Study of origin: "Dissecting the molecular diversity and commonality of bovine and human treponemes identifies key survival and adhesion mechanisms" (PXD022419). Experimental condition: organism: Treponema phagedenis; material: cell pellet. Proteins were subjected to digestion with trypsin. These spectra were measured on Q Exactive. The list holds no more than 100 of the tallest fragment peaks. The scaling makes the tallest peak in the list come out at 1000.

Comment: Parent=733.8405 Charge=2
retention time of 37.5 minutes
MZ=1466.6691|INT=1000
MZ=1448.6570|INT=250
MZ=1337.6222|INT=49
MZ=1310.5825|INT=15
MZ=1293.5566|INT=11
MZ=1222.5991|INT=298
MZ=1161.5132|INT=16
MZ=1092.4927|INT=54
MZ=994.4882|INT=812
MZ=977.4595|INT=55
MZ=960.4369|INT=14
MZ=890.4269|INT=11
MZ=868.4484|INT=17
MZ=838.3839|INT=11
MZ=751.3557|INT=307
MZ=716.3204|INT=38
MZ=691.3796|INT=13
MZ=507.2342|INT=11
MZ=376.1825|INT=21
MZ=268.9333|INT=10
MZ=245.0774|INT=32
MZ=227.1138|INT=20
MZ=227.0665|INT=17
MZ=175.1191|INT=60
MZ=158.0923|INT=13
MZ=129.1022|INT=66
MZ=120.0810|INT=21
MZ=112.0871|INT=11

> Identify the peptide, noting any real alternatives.
EDIDSRPFSNMR [0.99]

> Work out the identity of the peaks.
175.1191 [y(1)], 507.2342 [y(4)], 751.3557 [y(6)], 376.1825 [y(6)^2+], 994.4882 [y(8)], 1222.5991 [y(10)], 1337.6222 [y(11)], 245.0774 [b(2)], 716.3204 [b(6)], 960.4369 [b(8)], 1161.5132 [b(10)], 158.0923 [y(1)-17], 890.4269 [y(7)-17], 977.4595 [y(8)-17], 1092.4927 [y(9)-17], 227.0665 [b(2)-18], 1466.6691 [parent], 112.0871 [immonium R-17], 120.0810 [immonium F]

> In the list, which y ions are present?
y1, y4, y6, y8, y10 and y11.

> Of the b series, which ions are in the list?
b2, b6, b8 and b10.

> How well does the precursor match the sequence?
Referenced to the computed m/z of 733.8383, the error is +3.0 ppm.

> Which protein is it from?
SufB/sufD domain protein (TPHV1_210043, A0A0B7GXW3, Treponema phagedenis), residues 15 to 26.